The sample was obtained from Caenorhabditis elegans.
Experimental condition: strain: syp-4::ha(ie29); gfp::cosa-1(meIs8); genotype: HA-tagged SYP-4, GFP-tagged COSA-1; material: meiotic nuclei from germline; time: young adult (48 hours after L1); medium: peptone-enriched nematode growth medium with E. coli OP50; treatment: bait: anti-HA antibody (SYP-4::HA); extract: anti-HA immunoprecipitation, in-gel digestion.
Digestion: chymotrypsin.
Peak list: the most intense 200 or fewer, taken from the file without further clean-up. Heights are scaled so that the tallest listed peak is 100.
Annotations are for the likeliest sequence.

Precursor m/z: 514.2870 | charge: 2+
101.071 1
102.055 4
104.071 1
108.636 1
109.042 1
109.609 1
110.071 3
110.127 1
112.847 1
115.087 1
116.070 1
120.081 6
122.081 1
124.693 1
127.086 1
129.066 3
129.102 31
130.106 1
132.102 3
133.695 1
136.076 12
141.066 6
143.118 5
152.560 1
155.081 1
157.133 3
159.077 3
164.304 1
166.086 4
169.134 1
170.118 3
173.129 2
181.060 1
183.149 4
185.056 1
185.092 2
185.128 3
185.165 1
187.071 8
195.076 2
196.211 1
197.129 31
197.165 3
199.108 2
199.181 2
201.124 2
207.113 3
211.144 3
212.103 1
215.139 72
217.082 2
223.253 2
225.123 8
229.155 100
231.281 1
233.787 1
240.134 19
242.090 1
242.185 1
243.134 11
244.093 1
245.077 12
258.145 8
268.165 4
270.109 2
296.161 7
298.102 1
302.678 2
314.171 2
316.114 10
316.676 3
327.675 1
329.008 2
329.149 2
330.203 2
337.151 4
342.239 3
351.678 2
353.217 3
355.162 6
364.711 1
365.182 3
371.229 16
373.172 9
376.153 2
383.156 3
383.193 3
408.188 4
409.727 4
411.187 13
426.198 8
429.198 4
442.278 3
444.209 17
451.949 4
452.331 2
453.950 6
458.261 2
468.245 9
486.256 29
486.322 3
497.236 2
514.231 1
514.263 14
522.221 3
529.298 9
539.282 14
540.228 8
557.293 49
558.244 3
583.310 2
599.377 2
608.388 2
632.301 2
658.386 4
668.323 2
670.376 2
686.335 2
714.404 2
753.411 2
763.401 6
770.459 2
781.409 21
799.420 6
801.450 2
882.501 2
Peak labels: 132.102 [y1], 229.155 [y2], 342.239 [y3], 599.377 [y5], 714.404 [y6], 243.134 [b2], 314.171 [b3], 429.198 [b4], 558.244 [b5], 686.335 [b6], 799.420 [b7], 211.144 [y2-H2O], 225.123 [b2-H2O], 296.161 [b3-H2O], 411.187 [b4-H2O], 540.228 [b5-H2O], 668.323 [b6-H2O], 781.409 [b7-H2O], 102.055 [a1], 215.139 [a2], 298.102 [int ADE-H2O], 316.114 [int ADE], 353.217 [int EKI-H2O], 355.162 [int DEK-H2O], 371.229 [int EKI], 373.172 [int DEK], 444.209 [int ADEK], 486.256 [int DEKI]
Suggested sequence: ELADEKIPL
Probability correct: 99%
Modifications: none; Formula: C46H78N10O16; Calculated mass: 1026.5597 Da; Bonds covered: 7 of 8; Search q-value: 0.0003; Measured neutral mass: 1026.559 Da; Residues whose order the peaks leave open: E1-L2